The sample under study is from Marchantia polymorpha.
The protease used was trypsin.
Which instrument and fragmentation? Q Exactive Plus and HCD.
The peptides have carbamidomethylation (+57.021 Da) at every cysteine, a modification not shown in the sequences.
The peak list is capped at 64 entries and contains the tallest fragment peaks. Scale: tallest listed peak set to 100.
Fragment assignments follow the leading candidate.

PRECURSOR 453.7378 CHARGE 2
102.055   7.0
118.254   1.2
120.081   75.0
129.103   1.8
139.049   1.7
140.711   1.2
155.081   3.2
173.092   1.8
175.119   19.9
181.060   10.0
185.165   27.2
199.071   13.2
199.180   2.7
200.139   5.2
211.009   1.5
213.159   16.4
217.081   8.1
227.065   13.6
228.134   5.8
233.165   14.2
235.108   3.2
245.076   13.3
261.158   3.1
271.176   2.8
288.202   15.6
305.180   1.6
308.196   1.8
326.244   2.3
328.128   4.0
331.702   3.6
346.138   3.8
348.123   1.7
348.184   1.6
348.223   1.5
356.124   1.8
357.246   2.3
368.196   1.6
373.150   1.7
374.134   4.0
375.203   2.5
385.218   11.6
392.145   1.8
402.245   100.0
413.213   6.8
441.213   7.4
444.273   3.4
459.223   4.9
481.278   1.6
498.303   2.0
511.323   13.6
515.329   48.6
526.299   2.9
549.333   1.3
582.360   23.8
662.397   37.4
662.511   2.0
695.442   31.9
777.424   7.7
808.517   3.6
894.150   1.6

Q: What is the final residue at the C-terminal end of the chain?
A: That is arginine (R).

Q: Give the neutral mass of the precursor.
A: First m/z − 1.00728, then × 2: 905.461 Da.

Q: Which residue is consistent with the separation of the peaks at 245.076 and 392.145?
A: Difference 147.069, in line with phenylalanine (F) (residue mass 147.068).

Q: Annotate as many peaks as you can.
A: y1 +R = 175.119, y2 +I = 288.202, y3 +N = 402.245, y4 +I = 515.329, y5 +F = 662.397, y5++ = 331.702, y6 +D = 777.424, b2 +ED = 245.076, b3 +F = 392.145, y2-NH3 = 271.176, y3-NH3 = 385.218, y4-NH3 = 498.303, b2-H2O = 227.065, b3-H2O = 374.134, a1 = 102.055, a2 = 217.081, internal IN-CO = 200.139, internal IN = 228.134, internal FI-CO = 233.165, internal FI = 261.158, internal FIN = 375.203, immonium F = 120.081

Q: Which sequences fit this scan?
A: EDFINIR
Conf.: almost certain, 99%

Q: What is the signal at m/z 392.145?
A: For m/z 392.145, the assignment is b3: the first 3 residues (EDF), charge 1+.

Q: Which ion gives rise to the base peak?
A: The peak at m/z 402.245 is the ion y3, which here means the last 3 residues (NIR), charge 1+.

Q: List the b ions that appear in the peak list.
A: b2 and b3.